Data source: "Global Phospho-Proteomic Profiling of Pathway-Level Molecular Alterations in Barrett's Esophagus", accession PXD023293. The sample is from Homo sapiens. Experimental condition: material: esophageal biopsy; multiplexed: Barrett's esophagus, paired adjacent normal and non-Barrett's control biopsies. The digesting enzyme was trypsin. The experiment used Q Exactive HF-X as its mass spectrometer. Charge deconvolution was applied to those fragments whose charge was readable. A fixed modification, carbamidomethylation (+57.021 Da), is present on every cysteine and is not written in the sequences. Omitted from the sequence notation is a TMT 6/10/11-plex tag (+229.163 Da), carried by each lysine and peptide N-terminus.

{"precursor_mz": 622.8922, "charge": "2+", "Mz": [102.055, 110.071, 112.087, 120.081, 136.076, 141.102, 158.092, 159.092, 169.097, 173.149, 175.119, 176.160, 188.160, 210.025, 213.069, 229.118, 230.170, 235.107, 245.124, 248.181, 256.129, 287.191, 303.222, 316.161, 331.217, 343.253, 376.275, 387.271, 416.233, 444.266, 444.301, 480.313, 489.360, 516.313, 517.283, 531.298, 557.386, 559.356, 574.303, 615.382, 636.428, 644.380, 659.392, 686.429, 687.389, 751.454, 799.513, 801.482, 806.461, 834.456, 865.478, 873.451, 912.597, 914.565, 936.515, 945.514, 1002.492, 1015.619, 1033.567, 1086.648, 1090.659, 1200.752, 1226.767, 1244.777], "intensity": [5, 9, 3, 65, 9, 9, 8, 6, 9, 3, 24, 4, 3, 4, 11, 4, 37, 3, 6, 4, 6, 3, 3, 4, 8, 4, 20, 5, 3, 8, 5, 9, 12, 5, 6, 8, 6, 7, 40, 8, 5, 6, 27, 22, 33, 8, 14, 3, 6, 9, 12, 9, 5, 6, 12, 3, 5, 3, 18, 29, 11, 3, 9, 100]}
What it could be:
* TLIEILASR - 0.99
Mods: only the fixed ones
Error: -0.3 ppm
Bonds covered: 7 of 8
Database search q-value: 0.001
Protein match: Annexin A1 (ANXA1, P04083)
Species: Homo sapiens
Observed mass: 1243.770 Da
Peptide ends: one end was not made by the enzyme
Residues the ladder does not order: A7-S8
Peak labels: 102.055 -> Imm-E, 112.087 -> Imm-R-NH3, 158.092 -> y1-NH3, 175.119 -> y1, 230.170 -> whole tag, 245.124 -> y2-NH3, 303.222 -> a1, 316.161 -> y3-NH3, 331.217 -> b1, 444.301 -> b2, 557.386 -> b3, 559.356 -> y5, 686.429 -> b4, 799.513 -> b5, 801.482 -> y7, 912.597 -> b6, 914.565 -> y8, 1244.777 -> prec